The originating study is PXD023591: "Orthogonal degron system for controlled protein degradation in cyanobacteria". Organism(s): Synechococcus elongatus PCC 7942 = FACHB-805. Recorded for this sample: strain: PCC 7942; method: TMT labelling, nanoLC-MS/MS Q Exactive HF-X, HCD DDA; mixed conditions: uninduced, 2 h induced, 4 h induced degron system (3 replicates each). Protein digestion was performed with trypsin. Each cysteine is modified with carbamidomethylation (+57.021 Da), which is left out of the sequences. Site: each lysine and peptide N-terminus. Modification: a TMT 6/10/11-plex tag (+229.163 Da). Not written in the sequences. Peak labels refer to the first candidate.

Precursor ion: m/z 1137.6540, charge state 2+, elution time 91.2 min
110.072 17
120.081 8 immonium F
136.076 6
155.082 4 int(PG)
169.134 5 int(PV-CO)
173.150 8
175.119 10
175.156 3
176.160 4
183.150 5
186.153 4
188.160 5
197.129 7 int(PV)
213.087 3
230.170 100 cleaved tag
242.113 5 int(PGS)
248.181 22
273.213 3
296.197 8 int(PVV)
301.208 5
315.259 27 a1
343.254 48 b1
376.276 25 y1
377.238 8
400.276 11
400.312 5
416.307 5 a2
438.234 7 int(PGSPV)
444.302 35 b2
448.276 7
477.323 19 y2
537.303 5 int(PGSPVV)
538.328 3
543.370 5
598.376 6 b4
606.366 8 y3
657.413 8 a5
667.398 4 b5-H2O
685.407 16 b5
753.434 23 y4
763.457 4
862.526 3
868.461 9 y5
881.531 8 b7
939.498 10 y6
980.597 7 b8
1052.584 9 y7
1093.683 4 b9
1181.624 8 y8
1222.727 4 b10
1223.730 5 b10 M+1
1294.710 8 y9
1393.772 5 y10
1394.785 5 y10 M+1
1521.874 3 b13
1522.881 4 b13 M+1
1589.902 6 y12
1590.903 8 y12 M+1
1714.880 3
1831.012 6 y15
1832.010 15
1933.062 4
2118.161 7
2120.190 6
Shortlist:
1. ITPGSPVVIELADFETK - firm
Mods: only the fixed ones | Monoisotopic mass: 2273.2924 Da | Precursor error: +0.4 ppm | Backbone bonds with an ion: 14 of 16 | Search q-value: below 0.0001 | Measured neutral mass: 2273.293 Da | Residues whose order the peaks leave open: P3-G4, P6-V7